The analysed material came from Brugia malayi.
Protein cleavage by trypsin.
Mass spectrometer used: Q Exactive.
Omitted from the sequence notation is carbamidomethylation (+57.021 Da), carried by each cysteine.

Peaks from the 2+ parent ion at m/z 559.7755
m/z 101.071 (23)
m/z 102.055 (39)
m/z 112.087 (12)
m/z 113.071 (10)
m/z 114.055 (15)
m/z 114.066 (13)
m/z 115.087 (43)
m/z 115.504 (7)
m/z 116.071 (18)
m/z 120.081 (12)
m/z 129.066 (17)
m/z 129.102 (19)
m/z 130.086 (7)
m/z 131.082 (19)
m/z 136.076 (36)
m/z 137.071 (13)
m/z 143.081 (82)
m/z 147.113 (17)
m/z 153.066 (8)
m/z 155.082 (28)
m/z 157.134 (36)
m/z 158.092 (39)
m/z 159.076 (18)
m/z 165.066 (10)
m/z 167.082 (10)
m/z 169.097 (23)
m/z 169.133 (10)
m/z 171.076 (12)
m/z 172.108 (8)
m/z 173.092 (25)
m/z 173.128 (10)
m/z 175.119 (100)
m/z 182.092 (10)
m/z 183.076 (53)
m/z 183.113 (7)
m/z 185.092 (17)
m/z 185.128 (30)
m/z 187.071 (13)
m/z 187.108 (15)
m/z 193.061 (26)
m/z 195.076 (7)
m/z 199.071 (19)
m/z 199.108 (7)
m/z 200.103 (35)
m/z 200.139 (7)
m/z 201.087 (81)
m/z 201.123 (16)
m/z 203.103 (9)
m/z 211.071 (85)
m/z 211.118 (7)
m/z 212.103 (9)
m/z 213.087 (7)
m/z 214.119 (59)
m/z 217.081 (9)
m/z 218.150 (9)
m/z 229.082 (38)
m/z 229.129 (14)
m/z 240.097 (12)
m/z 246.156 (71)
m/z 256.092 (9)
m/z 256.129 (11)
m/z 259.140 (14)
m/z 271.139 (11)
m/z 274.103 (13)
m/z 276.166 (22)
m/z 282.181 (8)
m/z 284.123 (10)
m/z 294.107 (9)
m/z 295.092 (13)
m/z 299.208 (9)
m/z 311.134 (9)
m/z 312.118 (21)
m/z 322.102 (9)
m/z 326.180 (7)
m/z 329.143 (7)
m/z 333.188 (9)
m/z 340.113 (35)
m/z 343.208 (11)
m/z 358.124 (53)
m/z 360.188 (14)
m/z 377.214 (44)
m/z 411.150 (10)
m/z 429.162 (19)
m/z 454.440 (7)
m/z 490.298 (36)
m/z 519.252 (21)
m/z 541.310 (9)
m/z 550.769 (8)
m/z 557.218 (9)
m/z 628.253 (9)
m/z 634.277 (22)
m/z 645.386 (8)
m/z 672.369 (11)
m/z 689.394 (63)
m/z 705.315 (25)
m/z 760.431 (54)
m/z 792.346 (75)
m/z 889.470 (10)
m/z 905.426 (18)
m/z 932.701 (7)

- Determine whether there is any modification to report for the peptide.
  No, there is none to report.

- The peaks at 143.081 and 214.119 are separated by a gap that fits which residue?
  Observed 71.038, residue mass 71.037, matched to alanine (A).

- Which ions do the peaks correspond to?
  112.087	imm R-NH3
115.087	a2
143.081	b2
158.092	y1-NH3
175.119	y1
214.119	b3
229.129	y2-NH3
246.156	y2
256.092	int. SAD-H2O
274.103	int. SAD
519.252	y5
550.769	prec-H2O^2
634.277	y6
705.315	y7
792.346	y8
905.426	y9

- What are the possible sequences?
  AAALSADSADAR
Confidence: secure
Alternatives: n/a